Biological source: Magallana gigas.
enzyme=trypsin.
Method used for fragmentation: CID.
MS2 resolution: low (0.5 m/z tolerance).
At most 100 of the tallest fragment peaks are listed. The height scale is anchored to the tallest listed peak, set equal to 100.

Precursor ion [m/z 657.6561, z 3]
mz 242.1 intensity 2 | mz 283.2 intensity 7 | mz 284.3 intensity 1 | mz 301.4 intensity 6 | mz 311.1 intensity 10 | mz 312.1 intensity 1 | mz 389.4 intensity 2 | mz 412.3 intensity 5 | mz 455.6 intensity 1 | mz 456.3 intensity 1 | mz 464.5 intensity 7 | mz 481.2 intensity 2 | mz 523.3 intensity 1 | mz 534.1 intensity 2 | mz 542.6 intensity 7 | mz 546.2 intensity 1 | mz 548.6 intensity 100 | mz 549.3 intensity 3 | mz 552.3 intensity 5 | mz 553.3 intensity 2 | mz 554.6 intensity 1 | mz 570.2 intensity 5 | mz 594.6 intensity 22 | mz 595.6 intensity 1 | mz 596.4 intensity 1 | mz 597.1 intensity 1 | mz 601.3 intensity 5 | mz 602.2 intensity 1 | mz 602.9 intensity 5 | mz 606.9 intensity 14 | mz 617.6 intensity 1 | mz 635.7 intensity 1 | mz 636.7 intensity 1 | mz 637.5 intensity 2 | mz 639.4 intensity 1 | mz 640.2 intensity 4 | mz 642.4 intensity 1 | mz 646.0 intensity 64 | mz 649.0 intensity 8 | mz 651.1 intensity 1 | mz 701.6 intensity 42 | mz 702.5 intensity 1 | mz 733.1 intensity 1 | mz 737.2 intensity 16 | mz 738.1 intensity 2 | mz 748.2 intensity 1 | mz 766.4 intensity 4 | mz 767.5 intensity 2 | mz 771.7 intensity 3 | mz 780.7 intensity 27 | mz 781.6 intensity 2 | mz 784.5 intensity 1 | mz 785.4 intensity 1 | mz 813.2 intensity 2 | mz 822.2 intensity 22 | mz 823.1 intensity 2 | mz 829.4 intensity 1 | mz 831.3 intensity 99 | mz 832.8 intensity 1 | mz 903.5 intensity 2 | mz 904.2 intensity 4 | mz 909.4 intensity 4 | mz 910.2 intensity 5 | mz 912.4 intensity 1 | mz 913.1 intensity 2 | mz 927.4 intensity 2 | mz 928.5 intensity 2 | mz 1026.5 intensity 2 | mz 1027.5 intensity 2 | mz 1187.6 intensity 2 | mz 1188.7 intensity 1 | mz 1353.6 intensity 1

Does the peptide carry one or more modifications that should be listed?
No, there is none to report.

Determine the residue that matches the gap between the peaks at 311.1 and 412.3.
Observed 101.2, residue mass 101.0, matched to threonine (T).

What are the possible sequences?
FYTSATIPYPNDPDNKK (firm)

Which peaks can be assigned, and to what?
548.6 → y15-H2O+++
831.3 → y15++
701.6 → y12++
780.7 → y14++
822.2 → y15-H2O++ or y15-NH3++
594.6 → y10++
737.2 → y13++
311.1 → b2
464.5 → y8++
283.2 → a2
301.4 → y5++
552.3 → b5-H2O
412.3 → b3
570.2 → b5
601.3 → y5
766.4 → b7-H2O
909.4 → y8-H2O
927.4 → y8
1026.5 → b9-H2O
928.5 → y8 isotope
553.3 → b5-H2O isotope
1027.5 → b9-H2O isotope
767.5 → b7-H2O isotope
602.2 → y5 isotope